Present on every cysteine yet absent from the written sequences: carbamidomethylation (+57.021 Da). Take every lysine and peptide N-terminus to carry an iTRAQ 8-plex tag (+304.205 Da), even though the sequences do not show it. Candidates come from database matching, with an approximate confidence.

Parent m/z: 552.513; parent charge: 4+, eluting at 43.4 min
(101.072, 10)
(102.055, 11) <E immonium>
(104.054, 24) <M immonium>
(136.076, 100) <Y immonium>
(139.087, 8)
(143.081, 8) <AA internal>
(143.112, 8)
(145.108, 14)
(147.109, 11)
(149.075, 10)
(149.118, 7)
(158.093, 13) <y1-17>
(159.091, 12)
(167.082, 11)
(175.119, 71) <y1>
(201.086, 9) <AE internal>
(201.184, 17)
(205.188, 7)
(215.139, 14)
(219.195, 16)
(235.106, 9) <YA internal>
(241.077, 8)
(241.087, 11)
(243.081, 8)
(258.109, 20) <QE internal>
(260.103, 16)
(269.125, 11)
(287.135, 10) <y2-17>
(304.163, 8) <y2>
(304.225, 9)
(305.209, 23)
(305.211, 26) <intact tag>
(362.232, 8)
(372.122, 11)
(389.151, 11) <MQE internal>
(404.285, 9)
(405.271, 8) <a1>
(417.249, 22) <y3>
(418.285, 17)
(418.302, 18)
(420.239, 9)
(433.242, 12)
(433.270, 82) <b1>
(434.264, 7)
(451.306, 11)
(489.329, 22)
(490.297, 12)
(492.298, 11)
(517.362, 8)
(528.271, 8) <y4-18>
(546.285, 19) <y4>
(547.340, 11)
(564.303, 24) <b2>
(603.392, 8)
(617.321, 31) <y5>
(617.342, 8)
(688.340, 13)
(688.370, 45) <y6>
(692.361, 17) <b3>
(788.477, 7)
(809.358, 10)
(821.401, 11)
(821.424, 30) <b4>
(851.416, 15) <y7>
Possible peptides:
1) QMQEMQEFYAAELER | confident, 99%
Modifications: only the fixed ones
Formula: C88[13C]7H147N24[15N]O31S2
Calculated mass: 2206.0341 Da
Backbone bonds with an ion: 11 of 14
Source protein: AIG1-type G domain-containing protein (A0ABI8AAE0)
Residues the ladder does not order: M5-F8

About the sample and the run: Sample source (organism): Felis catus. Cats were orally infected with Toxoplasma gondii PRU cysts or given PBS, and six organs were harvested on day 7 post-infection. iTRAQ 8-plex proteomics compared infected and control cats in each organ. The sample: time: 7 days post-infection. Digestion was done with trypsin. Instrument of acquisition: TripleTOF 5600.